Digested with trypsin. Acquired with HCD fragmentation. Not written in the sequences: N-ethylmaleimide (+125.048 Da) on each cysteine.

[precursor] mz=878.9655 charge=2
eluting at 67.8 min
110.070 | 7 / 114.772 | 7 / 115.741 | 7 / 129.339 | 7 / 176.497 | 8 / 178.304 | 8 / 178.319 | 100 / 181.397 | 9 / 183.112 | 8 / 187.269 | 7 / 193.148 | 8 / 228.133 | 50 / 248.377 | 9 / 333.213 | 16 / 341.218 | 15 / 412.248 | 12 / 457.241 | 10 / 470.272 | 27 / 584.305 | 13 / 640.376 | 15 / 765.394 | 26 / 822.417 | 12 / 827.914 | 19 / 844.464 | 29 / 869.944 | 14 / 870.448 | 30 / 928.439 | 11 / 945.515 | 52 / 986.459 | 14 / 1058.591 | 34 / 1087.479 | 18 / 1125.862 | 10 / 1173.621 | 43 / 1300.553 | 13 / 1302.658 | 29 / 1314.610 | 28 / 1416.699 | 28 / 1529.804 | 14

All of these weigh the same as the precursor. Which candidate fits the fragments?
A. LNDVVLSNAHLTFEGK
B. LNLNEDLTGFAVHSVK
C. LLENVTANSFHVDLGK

The answer is B, LNLNEDLTGFAVHSVK. The number of matched b and y ions is 4 for A, 15 for B and 1 for C.

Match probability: 99%
Interpreted peaks: immonium H (110.070); b2 (228.133); y3 (333.213); b3 (341.218); y4 (470.272); b5 (584.305); y6 (640.376); y14^2 (765.394); y15^2 (822.417); y8 (844.464); prec-H2O^2 (869.944); prec-NH3^2 (870.448); y9 (945.515); y10 (1058.591); y11 (1173.621); y12 (1302.658); y13 (1416.699); y14 (1529.804)